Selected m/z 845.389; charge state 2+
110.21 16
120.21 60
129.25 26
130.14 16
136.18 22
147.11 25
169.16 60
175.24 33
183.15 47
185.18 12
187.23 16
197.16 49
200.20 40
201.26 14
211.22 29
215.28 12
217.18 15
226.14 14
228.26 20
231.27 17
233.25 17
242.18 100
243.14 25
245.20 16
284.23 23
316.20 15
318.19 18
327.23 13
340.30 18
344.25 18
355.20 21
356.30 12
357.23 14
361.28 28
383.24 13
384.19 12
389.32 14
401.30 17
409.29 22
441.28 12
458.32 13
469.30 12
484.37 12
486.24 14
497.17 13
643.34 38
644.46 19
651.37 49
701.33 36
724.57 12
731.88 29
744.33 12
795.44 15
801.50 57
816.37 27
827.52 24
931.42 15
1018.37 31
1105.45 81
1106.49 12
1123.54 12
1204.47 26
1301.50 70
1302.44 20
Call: AGLFPVSSDDYESFR
Confidence: 99%
Neutral mass: 1688.763 Da
Peak assignments: 175.24 y1, 409.29 y3, 701.33 y5, 816.37 y6, 931.42 y7, 1018.37 y8, 1105.45 y9, 1204.47 y10, 1301.50 y11, 651.37 y11(2+), 129.25 b2, 242.18 b3, 389.32 b4, 486.24 b5, 361.28 a4, 458.32 a5, 120.21 Imm-F, 136.18 Imm-Y, 1106.49 y9 M+1, 1302.44 y11 M+1

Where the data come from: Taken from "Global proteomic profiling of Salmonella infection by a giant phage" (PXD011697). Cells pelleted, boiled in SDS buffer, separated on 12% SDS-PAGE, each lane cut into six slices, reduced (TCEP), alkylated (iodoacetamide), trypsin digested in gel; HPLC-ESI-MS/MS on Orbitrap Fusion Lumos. The sample: organism: Salmonella enterica serovar Typhimurium; material: cells; medium: M9CA medium with glucose. For digestion, trypsin was used. Which instrument? Orbitrap Fusion Lumos. Fragment m/z values are accurate only to about 0.5.